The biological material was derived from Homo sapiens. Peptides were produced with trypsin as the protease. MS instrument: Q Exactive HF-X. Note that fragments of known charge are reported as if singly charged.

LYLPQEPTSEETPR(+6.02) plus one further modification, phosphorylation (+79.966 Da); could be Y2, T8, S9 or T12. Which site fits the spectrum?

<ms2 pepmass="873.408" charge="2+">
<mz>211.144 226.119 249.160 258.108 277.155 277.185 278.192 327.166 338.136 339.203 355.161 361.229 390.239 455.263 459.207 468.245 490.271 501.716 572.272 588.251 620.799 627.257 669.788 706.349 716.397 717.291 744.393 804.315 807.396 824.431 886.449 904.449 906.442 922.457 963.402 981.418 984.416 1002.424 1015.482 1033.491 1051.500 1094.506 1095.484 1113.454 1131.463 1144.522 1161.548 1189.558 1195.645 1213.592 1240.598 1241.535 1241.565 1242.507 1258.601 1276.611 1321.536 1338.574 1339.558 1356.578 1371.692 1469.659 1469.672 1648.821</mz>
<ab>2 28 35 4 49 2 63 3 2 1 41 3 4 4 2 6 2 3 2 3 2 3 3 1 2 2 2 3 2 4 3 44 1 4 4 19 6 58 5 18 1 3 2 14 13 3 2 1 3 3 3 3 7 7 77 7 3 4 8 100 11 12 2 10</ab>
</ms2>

y3 at 459.207, y4 at 588.251 and y5 at 717.291 can be explained by T12 but not by S9. A modification at T12 accounts for y3 at 459.207, y4 at 588.251 and y5 at 717.291, whereas one at T8 does not. Checked against b2 at 277.155, y8 at 1002.424 and y11 at 1356.578: T12 fits, no fit for Y2. The location is T12: LYLPQEPTSEET(+79.97)PR(+6.02).

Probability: 99%
Assigned peaks: 1356.58 = y11 | 1258.60 = y11-H3PO4 | 278.19 = y2 | 1002.42 = y8 | 277.16 = b2 | 904.45 = y8-H3PO4 | 355.16 = internal PQE | 249.16 = a2 | 226.12 = internal PQ | 1033.49 = y9-H3PO4 | 1113.45 = y9-H2O | 1131.46 = y9 | 1469.66 = y12 | 1371.69 = y12-H3PO4 | 1339.56 = y11-NH3 | 1242.51 = y10-NH3 | 468.25 = internal LPQE | 984.42 = y8-H2O | 1338.57 = y11-H2O | 390.24 = b3 | 258.11 = internal QE | 669.79 = y11-H2O^2+ | 501.72 = y8^2+ | 588.25 = y4 | 361.23 = y3-H3PO4 | 459.21 = y3 | 744.39 = b6 | 1161.55 = y10-H3PO4 | 716.40 = a6 | 211.14 = internal LP | 490.27 = y4-H3PO4 | 717.29 = y5 | 807.40 = y7-H3PO4 | 339.20 = internal LPQ | 706.35 = y6-H3PO4